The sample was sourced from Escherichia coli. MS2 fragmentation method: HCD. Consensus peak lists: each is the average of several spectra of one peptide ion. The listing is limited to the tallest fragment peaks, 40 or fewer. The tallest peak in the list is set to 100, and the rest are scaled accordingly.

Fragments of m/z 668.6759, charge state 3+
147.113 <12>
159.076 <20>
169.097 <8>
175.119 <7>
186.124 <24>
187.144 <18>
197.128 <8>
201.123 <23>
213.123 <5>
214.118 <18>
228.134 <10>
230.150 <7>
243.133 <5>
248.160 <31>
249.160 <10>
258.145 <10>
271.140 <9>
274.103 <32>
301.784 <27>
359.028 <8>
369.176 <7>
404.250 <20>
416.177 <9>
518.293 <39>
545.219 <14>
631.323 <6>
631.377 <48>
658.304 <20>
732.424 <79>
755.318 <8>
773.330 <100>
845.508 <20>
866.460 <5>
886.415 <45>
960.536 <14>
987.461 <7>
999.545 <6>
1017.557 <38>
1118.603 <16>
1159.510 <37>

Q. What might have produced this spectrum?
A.
1. KDGDELDITGDLTLNGVTK (secure, 99%)

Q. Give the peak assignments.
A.
mz,ion
147.113,y1
248.160,y2
404.250,y4
518.293,y5
631.377,y6
732.424,y7
845.508,y8
960.536,y9
1017.557,y10
1118.603,y11
416.177,b4
545.219,b5
658.304,b6
773.330,b7
886.415,b8
987.461,b9
1159.510,b11
230.150,y2-H2O
999.545,y10-H2O
755.318,b7-H2O
159.076,internal-TG
201.123,internal-VT
228.134,internal-LN
243.133,internal-EL
258.145,internal-GVT
271.140,internal-NGV
274.103,internal-TGD
249.160,y2 isotope